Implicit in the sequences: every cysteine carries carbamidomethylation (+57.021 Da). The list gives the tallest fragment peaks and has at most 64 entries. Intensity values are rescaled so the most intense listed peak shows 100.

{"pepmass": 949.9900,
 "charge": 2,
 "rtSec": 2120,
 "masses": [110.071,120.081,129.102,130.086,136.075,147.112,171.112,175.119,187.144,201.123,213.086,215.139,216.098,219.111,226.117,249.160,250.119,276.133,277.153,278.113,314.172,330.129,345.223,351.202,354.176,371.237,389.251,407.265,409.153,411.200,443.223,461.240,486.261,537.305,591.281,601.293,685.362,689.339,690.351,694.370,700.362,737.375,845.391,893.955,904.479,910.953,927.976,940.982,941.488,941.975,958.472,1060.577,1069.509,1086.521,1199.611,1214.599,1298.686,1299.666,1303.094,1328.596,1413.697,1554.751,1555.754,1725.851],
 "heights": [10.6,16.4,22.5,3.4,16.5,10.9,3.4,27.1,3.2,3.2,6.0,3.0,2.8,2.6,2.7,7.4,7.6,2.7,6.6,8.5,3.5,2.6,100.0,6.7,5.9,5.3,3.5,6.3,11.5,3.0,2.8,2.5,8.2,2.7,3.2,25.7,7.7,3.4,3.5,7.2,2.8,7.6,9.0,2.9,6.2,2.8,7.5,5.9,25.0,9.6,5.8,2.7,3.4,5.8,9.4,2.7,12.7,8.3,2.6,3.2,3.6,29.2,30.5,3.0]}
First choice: LTRDDVIQICGPADGIR
Match confidence: near certain, 99%
Chemical formula: C79H135N25O27S
Monoisotopic mass: 1897.9680 Da
Mass error: -1.3 ppm
Intensity explained: 58%
Cleavages seen: 11 of 16
Protein: Alpha-globin transcription factor CP2 (TFCP2, Q12800)
Residues: 360-376
Precursor neutral mass: 1897.965 Da
Fragment matches: 171.11 is GI internal; 175.12 is y1; 187.14 is a2; 215.14 is b2; 226.12 is GPA internal; 330.13 is DDV internal; 345.22 is y3; 371.24 is b3; 443.22 is y4-NH3; 486.26 is b4; 601.29 is b5; 685.36 is y7; 700.36 is b6; 845.39 is y8; 940.98 is precursor-H2O++; 941.49 is b8; 958.47 is y9; 1069.51 is y10-NH3; 1086.52 is y10; 1199.61 is y11; 1214.60 is b10; 1298.69 is y12; 1413.70 is y13; 1554.75 is b14; 1555.75 is b14 isotope

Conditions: Organism: Homo sapiens. Experimental condition: run type: fraction series; strain: MHCC97H; material: cells; health: hepatocellular carcinoma; method: Q Exactive, data-dependent LC-MS/MS. Fragmentation technique: HCD.